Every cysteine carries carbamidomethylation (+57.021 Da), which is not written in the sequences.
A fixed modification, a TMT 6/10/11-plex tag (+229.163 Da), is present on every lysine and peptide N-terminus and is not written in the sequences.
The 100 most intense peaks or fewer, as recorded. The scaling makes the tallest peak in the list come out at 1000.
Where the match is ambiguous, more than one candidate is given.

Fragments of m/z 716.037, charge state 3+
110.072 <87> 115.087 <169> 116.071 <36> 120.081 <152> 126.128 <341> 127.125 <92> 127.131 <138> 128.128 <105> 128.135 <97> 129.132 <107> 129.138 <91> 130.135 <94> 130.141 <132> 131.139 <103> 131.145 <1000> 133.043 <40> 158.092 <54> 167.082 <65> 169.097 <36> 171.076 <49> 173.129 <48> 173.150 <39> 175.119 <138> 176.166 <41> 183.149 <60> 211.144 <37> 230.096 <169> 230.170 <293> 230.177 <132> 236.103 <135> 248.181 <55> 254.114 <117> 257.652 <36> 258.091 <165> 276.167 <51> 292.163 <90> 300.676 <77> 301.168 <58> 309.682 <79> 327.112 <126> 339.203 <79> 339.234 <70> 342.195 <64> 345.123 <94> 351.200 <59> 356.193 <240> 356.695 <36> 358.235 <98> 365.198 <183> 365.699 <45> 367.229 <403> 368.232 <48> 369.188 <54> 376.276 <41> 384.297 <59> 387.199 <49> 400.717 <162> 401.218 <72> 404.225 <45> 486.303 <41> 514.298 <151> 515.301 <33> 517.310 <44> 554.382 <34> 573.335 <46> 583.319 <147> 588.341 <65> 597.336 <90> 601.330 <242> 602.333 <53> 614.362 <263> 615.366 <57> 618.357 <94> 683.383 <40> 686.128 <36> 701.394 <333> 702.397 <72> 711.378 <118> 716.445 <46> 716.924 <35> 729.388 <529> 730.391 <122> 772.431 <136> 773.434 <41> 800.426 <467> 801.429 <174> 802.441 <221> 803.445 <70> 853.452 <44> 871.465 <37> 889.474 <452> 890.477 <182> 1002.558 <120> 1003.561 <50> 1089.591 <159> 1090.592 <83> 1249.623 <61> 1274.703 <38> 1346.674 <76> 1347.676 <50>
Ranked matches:
#1 HFSQAPCSLSTSPLQTR (99%)
PTMs: only the fixed ones; Monoisotopic mass: 2145.0840 Da; Matched intensity: 86%; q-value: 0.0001; Protein's organism: Homo sapiens; Observed mass: 2145.089 Da; Residues the ladder does not order: none
Annotation: 110.072 imm(H), 120.081 imm(F), 126.128 tag reporter, 127.125 tag reporter, 127.131 tag reporter, 128.128 tag reporter, 128.135 tag reporter, 129.132 tag reporter, 129.138 tag reporter, 130.135 tag reporter, 130.141 tag reporter, 131.139 tag reporter, 131.145 tag reporter, 133.043 imm(C(cam)), 158.092 y1-NH3, 169.097 int(AP), 175.119 y1, 183.149 int(PL-CO), 211.144 int(PL), 230.096 int(PC-CO), 230.170 whole tag, 257.652 b2++, 258.091 int(PC), 276.167 y2, 292.163 b3-H2O++, 301.168 b3++, 327.112 int(PCS-H2O), 339.203 int(PLQ), 339.234 a1, 342.195 y6-H2O++, 345.123 int(PCS), 351.200 y6++, 356.193 b4-H2O++, 356.695 b4-H2O++ 13C, 365.198 b4++, 365.699 b4++ 13C, 367.229 b1, 368.232 b1 13C, 387.199 y3-NH3, 400.717 b5++, 401.218 b5++ 13C, 404.225 y3, 486.303 a2, 514.298 b2, 515.301 b2 13C, 517.310 y4, 573.335 a3, 583.319 b3-H2O, 597.336 y5-NH3, 601.330 b3, 602.333 b3 13C, 614.362 y5, 615.366 y5 13C, 683.383 y6-H2O, 701.394 y6, 702.397 y6 13C, 711.378 b4-H2O, 729.388 b4, 730.391 b4 13C, 772.431 a5, 773.434 a5 13C, 800.426 b5, 801.429 b5 13C, 802.441 y7, 803.445 y7 13C, 871.465 y8-H2O, 889.474 y8, 890.477 y8 13C, 1002.558 y9, 1003.561 y9 13C, 1089.591 y10, 1090.592 y10 13C, 1249.623 y11, 1346.674 y12, 1347.676 y12 13C

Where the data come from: Species sampled: Homo sapiens. Sample conditions: run type: fraction series; material: cells; fraction: 8. Proteolysis was carried out with trypsin. Fragmentation: HCD; instrument: Q Exactive HF.